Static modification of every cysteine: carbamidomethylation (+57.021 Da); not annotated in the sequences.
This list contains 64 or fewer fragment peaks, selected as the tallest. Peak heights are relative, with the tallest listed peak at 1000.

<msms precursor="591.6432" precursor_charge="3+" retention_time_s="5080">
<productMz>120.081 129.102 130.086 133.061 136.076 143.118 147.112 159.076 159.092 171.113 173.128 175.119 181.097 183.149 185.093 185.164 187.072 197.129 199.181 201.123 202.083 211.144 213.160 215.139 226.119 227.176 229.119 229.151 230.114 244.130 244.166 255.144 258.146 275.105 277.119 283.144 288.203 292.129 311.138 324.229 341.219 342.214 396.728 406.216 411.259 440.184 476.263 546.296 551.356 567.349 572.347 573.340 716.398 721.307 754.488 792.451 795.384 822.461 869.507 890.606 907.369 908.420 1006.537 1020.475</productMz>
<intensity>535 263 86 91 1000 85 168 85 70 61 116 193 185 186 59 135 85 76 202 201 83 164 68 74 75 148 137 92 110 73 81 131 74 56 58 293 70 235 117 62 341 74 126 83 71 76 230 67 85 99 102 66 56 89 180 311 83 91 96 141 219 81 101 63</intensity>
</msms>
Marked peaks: 147.11 = y1 +K; 406.22 = y3 +MQ; 721.31 = y6 +DAE; 907.37 = y8 +GE; 1020.48 = y9 +I; 201.12 = b2 +IS; 411.26 = b4 +PI; 129.10 = y1-H2O; 130.09 = y1-NH3; 258.15 = y2-NH3; 173.13 = a2
Best match: ISPILTQIGEDAEMQK [fairly confident, 90%]
Protein match: Eukaryotic translation initiation factor 3 subunit A (TIF32, A0ABP0D7U4); Location: 447-462; Neutral mass: 1771.908 Da; Stretches of unproven order: I1-S2, P3-I4, L5-Q7, G9-E10, D11-E13, M14-Q15

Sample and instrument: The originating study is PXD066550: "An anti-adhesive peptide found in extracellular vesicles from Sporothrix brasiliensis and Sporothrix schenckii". The sample originates from Sporothrix sp. For digestion, trypsin was used. The peptide ions were fragmented by HCD; the mass spectrometer was Orbitrap Exploris 480.